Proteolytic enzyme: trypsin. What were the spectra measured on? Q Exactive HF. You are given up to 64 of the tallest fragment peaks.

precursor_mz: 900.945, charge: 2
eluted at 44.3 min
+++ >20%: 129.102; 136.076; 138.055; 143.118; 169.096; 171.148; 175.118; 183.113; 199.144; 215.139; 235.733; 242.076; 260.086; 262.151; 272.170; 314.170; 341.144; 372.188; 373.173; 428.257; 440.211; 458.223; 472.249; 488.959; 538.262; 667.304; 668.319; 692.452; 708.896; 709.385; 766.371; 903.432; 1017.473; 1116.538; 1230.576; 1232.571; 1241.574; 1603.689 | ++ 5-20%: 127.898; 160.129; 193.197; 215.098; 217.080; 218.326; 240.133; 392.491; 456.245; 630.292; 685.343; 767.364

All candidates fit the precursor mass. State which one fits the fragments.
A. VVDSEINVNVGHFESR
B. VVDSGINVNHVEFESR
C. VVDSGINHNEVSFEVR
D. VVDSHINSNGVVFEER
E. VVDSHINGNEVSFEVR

Option B. Number of matched b and y ions: 5 for A, 13 for B, 7 for C, 4 for D and 4 for E.

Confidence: 0.99
Ions assigned: a2 (171.148), y1 (175.118), b2 (199.144), ES internal (217.080), DSG-H2O internal (242.076), DSG internal (260.086), y2 (262.151), b3 (314.170), SGIN internal (372.188), DSGI internal (373.173), b5-H2O (440.211), b5 (458.223), y4 (538.262), y5 (667.304), b7-NH3 (668.319), b7 (685.343), y6 (766.371), y7 (903.432), y8 (1017.473), y9 (1116.538), y10 (1230.576)